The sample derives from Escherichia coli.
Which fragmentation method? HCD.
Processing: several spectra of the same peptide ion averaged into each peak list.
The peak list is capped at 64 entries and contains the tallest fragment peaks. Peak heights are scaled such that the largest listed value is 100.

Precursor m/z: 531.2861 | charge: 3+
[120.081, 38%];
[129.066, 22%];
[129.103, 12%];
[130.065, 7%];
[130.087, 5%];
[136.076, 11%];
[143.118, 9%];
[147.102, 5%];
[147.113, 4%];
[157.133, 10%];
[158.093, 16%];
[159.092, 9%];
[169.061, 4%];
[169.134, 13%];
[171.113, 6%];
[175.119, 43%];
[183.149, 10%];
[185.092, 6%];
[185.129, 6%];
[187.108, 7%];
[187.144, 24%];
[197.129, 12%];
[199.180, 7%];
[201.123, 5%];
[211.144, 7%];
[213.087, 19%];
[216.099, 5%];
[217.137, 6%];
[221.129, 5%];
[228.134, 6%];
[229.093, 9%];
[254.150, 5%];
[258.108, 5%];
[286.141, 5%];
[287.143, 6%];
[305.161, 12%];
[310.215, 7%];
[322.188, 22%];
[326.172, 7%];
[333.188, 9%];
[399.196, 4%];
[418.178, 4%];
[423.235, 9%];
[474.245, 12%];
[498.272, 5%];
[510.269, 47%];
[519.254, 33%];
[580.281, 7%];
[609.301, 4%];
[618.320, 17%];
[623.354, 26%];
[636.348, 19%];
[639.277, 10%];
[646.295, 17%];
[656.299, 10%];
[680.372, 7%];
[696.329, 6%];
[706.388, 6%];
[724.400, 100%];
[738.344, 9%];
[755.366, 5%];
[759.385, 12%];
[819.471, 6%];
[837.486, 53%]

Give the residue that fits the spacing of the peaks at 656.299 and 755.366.
The difference is 99.067, which corresponds to valine (V), residue mass 99.068.

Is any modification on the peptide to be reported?
None.

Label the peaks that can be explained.
y1 = 175.119, y2 = 322.188, y3 = 423.235, y4 = 510.269, y5 = 623.354, y6 = 724.400, y7 = 837.486, b2 = 129.066, b3 = 258.108, b7 = 656.299, b8 = 755.366, y1-NH3 = 158.093, y2-NH3 = 305.161, y6-H2O = 706.388, y7-H2O = 819.471, b7-NH3 = 639.277, b8-NH3 = 738.344, internal GL-CO = 143.118, internal GL = 171.113, internal LS = 201.123, internal LN = 228.134, internal NN = 229.093, internal GLNN = 399.196, imm(F) = 120.081

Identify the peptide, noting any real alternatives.
1. GAEGLNNVITLSTFR | 99%

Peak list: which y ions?
y1, y2, y3, y4, y5, y6 and y7.

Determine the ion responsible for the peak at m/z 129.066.
The ion b2 gives the peak at m/z 129.066; it corresponds to the first 2 residues (GA), charge 1+.